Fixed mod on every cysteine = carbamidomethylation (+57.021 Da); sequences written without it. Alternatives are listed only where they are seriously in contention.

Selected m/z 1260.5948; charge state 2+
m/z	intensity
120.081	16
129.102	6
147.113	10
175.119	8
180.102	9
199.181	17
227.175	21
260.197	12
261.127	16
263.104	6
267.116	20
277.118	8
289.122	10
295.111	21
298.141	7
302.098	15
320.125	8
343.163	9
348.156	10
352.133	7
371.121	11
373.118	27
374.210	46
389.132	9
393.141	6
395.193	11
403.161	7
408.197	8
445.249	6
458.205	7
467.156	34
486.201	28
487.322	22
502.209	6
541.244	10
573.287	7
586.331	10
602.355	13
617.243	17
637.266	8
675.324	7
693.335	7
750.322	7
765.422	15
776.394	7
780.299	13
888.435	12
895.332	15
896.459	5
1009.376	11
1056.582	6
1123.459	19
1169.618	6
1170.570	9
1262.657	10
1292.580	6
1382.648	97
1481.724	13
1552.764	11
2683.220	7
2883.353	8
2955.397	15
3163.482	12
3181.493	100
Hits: {"LIM[Oxidation]FGDFEAVPDCIMYDNLIK": "99%"}
Calculated mass: 2519.1786 Da | Precursor mass error: -1.4 ppm | Matched intensity: 34% | Bonds covered: 10 of 20 | Measured neutral mass: 2519.175 Da | Stretches of unproven order: F4-D6, F7-E8, A9-I14, N18-L19
Peaks accounted for:
120.081	16	imm F
129.102	6	y1-H2O
147.113	10	y1
175.119	8	?
180.102	9	?
199.181	17	a2
227.175	21	b2
260.197	12	y2
261.127	16	?
263.104	6	?
267.116	20	?
277.118	8	?
289.122	10	?
295.111	21	?
298.141	7	?
302.098	15	?
320.125	8	int. FGD
343.163	9	int. DNL
348.156	10	int. FEA
352.133	7	int. M[Oxidation]FG
371.121	11	?
373.118	27	int. PDC
374.210	46	b3
389.132	9	?
393.141	6	int. YDN
395.193	11	?
403.161	7	?
408.197	8	int. IM[Oxidation]F
445.249	6	?
458.205	7	?
467.156	34	?
486.201	28	int. PDCI
487.322	22	y4
502.209	6	?
541.244	10	?
573.287	7	?
586.331	10	?
602.355	13	y5
617.243	17	int. PDCIM
637.266	8	?
675.324	7	b6-H2O
693.335	7	b6
750.322	7	?
765.422	15	y6
776.394	7	y13^2+
780.299	13	?
888.435	12	?
895.332	15	?
896.459	5	y7
1009.376	11	?
1056.582	6	?
1123.459	19	?
1169.618	6	?
1170.570	9	?
1262.657	10	?
1292.580	6	?
1382.648	97	?
1481.724	13	?
1552.764	11	?
2683.220	7	?
2883.353	8	?
2955.397	15	?
3163.482	12	?
3181.493	100	?

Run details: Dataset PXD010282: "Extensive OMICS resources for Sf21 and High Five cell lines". The study covers Spodoptera frugiperda and Trichoplusia ni. Recorded for this sample: strain: Sf21; material: cells; extract: tryptic peptides, high pH reversed-phase prefractionated; method: MaxQuant Andromeda peak list, HCD FTMS. Digest: trypsin. Fragment peaks have been charge-reduced to 1+ wherever their charge could be determined.